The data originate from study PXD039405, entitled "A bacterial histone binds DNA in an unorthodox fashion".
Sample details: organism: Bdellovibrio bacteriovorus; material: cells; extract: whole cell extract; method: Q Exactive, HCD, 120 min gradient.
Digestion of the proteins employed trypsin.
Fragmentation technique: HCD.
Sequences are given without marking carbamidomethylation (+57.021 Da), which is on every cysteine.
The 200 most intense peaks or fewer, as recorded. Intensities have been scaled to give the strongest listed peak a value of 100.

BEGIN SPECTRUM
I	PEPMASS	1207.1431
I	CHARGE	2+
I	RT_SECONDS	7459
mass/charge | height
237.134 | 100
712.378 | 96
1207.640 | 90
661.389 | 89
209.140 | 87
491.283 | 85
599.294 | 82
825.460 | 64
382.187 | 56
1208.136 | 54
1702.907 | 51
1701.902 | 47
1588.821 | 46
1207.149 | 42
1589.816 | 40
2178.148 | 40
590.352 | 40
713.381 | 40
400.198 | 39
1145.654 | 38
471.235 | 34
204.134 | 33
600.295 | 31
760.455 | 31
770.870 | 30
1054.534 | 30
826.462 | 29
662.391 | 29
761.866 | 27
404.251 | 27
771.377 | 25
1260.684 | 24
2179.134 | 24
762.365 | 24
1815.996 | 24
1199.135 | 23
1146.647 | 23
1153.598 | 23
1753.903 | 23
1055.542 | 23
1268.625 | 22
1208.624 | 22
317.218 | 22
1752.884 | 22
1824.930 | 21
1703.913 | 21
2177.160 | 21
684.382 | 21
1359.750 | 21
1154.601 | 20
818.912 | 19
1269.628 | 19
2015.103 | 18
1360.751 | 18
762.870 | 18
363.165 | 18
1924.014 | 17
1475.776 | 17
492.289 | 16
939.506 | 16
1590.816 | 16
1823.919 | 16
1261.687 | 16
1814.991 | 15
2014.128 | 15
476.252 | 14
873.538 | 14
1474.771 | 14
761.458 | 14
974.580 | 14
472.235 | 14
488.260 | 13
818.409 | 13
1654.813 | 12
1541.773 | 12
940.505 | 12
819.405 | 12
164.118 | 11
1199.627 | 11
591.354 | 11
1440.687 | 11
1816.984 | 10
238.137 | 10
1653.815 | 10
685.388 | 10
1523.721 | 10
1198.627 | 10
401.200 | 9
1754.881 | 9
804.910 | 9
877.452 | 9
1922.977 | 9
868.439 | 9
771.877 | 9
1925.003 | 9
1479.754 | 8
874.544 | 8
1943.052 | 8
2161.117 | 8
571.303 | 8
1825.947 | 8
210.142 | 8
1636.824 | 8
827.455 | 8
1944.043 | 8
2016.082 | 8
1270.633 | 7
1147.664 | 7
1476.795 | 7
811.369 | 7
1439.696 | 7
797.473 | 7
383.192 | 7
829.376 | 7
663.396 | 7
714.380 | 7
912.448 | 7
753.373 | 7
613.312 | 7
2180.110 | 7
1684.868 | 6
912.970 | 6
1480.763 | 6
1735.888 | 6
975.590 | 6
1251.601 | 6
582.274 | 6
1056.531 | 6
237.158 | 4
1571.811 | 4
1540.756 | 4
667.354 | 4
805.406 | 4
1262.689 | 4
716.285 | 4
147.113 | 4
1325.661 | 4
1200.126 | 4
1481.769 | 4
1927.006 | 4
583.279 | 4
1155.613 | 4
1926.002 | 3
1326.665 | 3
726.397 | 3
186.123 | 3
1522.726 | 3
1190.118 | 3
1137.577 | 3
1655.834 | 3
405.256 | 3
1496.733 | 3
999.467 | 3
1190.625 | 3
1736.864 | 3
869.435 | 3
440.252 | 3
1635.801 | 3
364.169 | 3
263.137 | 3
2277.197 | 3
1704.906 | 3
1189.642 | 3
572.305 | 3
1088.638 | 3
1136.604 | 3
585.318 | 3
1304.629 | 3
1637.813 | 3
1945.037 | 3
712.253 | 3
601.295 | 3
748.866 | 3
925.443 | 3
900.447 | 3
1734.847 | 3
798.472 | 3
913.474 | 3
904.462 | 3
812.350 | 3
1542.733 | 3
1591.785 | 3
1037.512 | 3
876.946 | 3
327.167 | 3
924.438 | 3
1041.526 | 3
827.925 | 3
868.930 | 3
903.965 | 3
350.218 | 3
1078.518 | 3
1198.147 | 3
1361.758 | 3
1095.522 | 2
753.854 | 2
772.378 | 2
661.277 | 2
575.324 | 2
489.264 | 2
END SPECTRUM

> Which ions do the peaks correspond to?
- 147.113: y1 +K
- 204.134: y2 +G
- 317.218: y3 +L
- 404.251: y4 +S
- 491.283: y5 +S
- 590.352: y6 +V
- 661.389: y7 +A
- 760.455: y8 +V
- 873.538: y9 +L
- 974.580: y10 +T
- 1088.638: y11 +N
- 1145.654: y12 +G
- 1260.684: y13 +D
- 1359.750: y14 +V
- 1474.771: y15 +D
- 1588.821: y16 +N
- 1701.902: y17 +I
- 1814.991: y18 +I
- 1943.052: y19 +Q
- 2177.160: y21 +YA
- 237.134: b2 +HV
- 400.198: b3 +Y
- 471.235: b4 +A
- 599.294: b5 +Q
- 712.378: b6 +I
- 825.460: b7 +I
- 939.506: b8 +N
- 1054.534: b9 +D
- 1153.598: b10 +V
- 1268.625: b11 +D
- 1325.661: b12 +G
- 1439.696: b13 +N
- 1540.756: b14 +T
- 770.870: b14++
- 1653.815: b15 +L
- 1752.884: b16 +V
- 876.946: b16++
- 1823.919: b17 +A
- 1922.977: b18 +V
- 186.123: y2-H2O
- 1571.811: y16-NH3
- 1684.868: y17-NH3
- 382.187: b3-H2O
- 582.274: b5-NH3
- 1037.512: b9-NH3
- 1251.601: b11-NH3
- 1522.726: b14-H2O
- 1523.721: b14-NH3
- 761.866: b14-H2O++
- 1635.801: b15-H2O
- 818.409: b15-H2O++
- 818.912: b15-NH3++
- 868.439: b16-NH3++
- 903.965: b17-NH3++
- 209.140: a2
- 571.303: a5
- 684.382: a6
- 1198.147: precursor-H2O++
- 1198.627: precursor-NH3++
- 263.137: int. VY
- 363.165: int. YAQ
- 476.252: int. YAQI
- 210.142: a2 13C
- 238.137: b2 13C
- 364.169: int. YAQ 13C
- 383.192: b3-H2O 13C
- 401.200: b3 13C
- 405.256: y4 13C
- 472.235: b4 13C
- 492.289: y5 13C
- 572.305: a5 13C
- 583.279: b5-NH3 13C
- 591.354: y6 13C
- 600.295: b5 13C
- 601.295: b5 13C2
- 662.391: y7 13C
- 663.396: y7 13C2
- 685.388: a6 13C
- 713.381: b6 13C
- 714.380: b6 13C2
- 761.458: y8 13C
- 762.365: b14-H2O++ 13C
- 762.870: b14-H2O++ 13C2
- 771.377: b14++ 13C
- 771.877: b14++ 13C2
- 772.378: b14++ 13C3
- 826.462: b7 13C
- 874.544: y9 13C
- 904.462: b17-NH3++ 13C
- 940.505: b8 13C
- 975.590: y10 13C
- 1055.542: b9 13C
- 1154.601: b10 13C
- 1155.613: b10 13C2
- 1199.135: precursor-NH3++ 13C
- 1199.627: precursor-NH3++ 13C2
- 1200.126: precursor-NH3++ 13C3
- 1261.687: y13 13C
- 1262.689: y13 13C2
- 1269.628: b11 13C
- 1270.633: b11 13C2
- 1326.665: b12 13C
- 1360.751: y14 13C
- 1361.758: y14 13C2
- 1440.687: b13 13C
- 1475.776: y15 13C
- 1589.816: y16 13C
- 1590.816: y16 13C2
- 1654.813: b15 13C
- 1702.907: y17 13C
- 1703.913: y17 13C2
- 1704.906: y17 13C3
- 1815.996: y18 13C
- 1824.930: b17 13C
- 1825.947: b17 13C2
- 1944.043: y19 13C
- 1945.037: y19 13C2
- 2178.148: y21 13C
- 2179.134: y21 13C2

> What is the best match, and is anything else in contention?
* HVYAQIINDVDGNTLVAVSSLGK (confident)